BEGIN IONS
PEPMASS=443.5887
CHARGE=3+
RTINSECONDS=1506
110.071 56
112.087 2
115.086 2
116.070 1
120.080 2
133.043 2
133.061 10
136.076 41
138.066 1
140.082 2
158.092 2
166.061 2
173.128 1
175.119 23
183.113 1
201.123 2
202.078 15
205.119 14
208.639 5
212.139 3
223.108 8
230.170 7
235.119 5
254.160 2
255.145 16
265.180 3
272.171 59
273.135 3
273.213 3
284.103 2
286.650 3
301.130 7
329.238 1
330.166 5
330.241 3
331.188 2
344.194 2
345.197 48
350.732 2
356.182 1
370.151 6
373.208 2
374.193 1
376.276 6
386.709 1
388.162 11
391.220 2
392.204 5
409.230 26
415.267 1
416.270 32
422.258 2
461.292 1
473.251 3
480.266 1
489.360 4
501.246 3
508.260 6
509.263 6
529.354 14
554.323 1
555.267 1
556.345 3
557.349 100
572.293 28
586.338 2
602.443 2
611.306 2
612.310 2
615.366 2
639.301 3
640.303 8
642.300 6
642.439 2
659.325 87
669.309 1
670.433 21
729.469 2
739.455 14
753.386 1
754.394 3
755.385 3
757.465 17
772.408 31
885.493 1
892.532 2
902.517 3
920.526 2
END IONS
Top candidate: [+229.1629]-DVILSYHPR
Probability: 99%
Molecular formula: C58[13C]4H98N15[15N]O16
Explained intensity: 85%
Bonds covered: 8 of 8
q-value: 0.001
Fragment annotation: 110.071 (H immonium) | 112.087 (R-NH3 immonium) | 136.076 (Y immonium) | 158.092 (y1-NH3) | 173.128 (internal LS-CO) | 175.119 (y1) | 183.113 (internal LS-H2O) | 201.123 (internal LS) | 205.119 (y3^2) | 230.170 (intact tag) | 235.119 (internal HP) | 254.160 (y2-H2O) | 255.145 (y2-NH3) | 272.171 (y2) | 273.135 (internal YH-CO) | 286.650 (y4^2) | 301.130 (internal YH) | 330.166 (y5^2) | 345.197 (b1) | 370.151 (internal SYH-H2O) | 386.709 (y6^2) | 388.162 (internal SYH) | 391.220 (y3-H2O) | 392.204 (y3-NH3) | 409.230 (y3) | 416.270 (a2) | 501.246 (internal LSYH) | 529.354 (a3) | 555.267 (y4-NH3) | 557.349 (b3) | 572.293 (y4) | 642.300 (y5-NH3) | 642.439 (a4) | 659.325 (y5) | 670.433 (b4) | 729.469 (a5) | 739.455 (b5-H2O) | 754.394 (y6-H2O) | 755.385 (y6-NH3) | 757.465 (b5) | 772.408 (y6) | 885.493 (y7) | 892.532 (a6) | 902.517 (b6-H2O) | 920.526 (b6)

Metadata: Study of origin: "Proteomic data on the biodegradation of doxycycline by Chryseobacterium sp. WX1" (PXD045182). Source organism: Chryseobacterium sp. P567. Sample conditions: strain: WX1; material: cells; time: 24 h; medium: doxycycline degradation medium. Digestion was done with trypsin. Which instrument and fragmentation? Orbitrap Exploris 480 and HCD.